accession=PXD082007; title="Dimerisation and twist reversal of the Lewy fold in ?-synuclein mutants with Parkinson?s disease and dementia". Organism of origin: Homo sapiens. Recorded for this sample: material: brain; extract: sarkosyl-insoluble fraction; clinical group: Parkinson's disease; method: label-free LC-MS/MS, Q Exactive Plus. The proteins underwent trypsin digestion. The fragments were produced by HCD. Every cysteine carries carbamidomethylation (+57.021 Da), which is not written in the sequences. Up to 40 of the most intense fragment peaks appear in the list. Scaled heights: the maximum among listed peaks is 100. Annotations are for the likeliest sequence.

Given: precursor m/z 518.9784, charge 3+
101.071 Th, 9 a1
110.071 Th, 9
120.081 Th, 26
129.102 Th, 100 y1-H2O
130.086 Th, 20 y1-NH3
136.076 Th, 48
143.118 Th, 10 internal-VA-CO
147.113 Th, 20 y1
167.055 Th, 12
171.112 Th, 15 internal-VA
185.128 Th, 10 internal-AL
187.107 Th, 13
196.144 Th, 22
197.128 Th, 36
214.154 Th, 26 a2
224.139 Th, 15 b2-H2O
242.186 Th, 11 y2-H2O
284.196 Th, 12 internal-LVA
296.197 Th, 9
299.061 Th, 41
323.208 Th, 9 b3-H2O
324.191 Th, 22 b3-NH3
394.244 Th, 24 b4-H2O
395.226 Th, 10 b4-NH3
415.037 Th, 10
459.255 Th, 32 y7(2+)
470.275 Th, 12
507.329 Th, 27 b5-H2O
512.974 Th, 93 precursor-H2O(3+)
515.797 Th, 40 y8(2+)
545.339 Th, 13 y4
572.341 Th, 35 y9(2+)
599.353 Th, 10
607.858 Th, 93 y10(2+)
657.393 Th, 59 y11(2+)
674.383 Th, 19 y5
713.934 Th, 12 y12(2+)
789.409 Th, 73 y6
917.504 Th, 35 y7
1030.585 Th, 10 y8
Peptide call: QLVALLKDEERLK (prob. 99%)
Mods: none; Calculated mass: 1553.9141 Da; Bond coverage: 10 of 12; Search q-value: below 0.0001; Protein: Epsin-2 (EPN2, O95208); Species: Homo sapiens; Measured neutral mass: 1553.913 Da; Order taken from the database: E10-L12